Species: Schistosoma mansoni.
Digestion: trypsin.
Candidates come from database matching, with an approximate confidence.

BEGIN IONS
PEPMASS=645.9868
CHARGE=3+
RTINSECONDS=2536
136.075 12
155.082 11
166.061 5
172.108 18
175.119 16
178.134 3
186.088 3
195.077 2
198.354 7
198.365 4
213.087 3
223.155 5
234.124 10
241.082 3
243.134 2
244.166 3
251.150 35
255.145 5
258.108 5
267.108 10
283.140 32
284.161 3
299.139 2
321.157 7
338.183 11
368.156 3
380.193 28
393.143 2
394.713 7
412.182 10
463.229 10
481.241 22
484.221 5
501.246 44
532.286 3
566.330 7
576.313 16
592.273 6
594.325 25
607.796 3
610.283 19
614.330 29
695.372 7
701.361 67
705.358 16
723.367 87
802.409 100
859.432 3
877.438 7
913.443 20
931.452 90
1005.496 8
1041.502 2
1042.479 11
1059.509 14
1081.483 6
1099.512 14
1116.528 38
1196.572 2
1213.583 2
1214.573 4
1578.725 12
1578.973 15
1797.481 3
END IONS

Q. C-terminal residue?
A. Residue: arginine (R).

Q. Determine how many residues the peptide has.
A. Its length is 16 residues.

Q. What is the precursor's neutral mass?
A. In daltons, 1934.939, from (m/z − 1.00728) × 3.

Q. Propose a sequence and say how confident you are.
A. LHETLEPGQETSLYYR
Certainty: 99%

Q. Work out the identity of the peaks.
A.
136.075	imm. Y
155.082	internal-PG
175.119	y1
186.088	internal-GQ
223.155	a2
243.134	internal-LE
251.150	b2
258.108	internal-QE
267.108	internal-HE
283.140	internal-PGQ
321.157	y2-NH3
338.183	y2
368.156	internal-HET
380.193	b3
412.182	internal-EPGQ
463.229	b4-H2O
481.241	b4
484.221	y3-NH3
501.246	y3
566.330	a5
576.313	b5-H2O
594.325	b5
614.330	y4
695.372	a6
701.361	y5
705.358	b6-H2O
723.367	b6
802.409	y6
859.432	b8-H2O
877.438	b8
913.443	y7-H2O
931.452	y7
1005.496	b9
1041.502	y8-H2O
1042.479	y8-NH3
1059.509	y8
1099.512	y9-NH3
1116.528	y9
1213.583	y10

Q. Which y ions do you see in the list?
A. y1, y2, y3, y4, y5, y6, y7, y8, y9 and y10.

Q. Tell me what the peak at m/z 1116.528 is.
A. m/z 1116.528 is y9: the last 9 residues (GQETSLYYR), charge 1+.